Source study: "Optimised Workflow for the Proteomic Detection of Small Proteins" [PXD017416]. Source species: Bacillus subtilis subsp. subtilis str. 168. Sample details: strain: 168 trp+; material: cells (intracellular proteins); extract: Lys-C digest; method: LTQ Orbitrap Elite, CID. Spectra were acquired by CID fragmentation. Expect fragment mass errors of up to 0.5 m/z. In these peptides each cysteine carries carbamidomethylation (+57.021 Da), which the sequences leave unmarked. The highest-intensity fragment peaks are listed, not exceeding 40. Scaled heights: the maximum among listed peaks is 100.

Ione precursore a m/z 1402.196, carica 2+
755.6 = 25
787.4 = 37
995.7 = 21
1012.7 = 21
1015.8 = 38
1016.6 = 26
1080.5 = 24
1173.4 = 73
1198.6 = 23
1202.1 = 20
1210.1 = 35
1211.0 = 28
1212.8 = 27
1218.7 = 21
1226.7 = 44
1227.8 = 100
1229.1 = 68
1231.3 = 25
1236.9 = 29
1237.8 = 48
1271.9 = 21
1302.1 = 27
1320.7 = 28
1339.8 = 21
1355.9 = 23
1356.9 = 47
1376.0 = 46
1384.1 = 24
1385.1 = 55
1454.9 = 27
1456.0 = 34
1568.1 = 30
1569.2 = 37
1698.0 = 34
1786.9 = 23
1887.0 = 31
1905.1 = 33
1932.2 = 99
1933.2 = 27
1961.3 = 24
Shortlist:
1. SLEEGQEVSFEIVEGNRGPQASN[Deamidated]VVK (0.35)
2. SLEEGQEVSFEIVEGNRGPQ[Deamidated]ASNVVK (0.25)
3. SLEEGQEVSFEIVEGN[Deamidated]RGPQASNVVK (0.20)
4. other (0.20)
Localization is not certain.
Measured neutral mass: 2802.377 Da
Explained peaks, taking the likeliest candidate: 755.6: b7-18, 1173.4: y22(2+), 1218.7: b11-17, 1227.8: y12, 1237.8: y23(2+), 1302.1: y24(2+), 1339.8: y13-17, 1356.9: y13, 1456.0: y14, 1569.2: y15, 1698.0: y16, 1887.0: b17-17, 1932.2: y18, 1933.2: y18 M+1, 1961.3: b18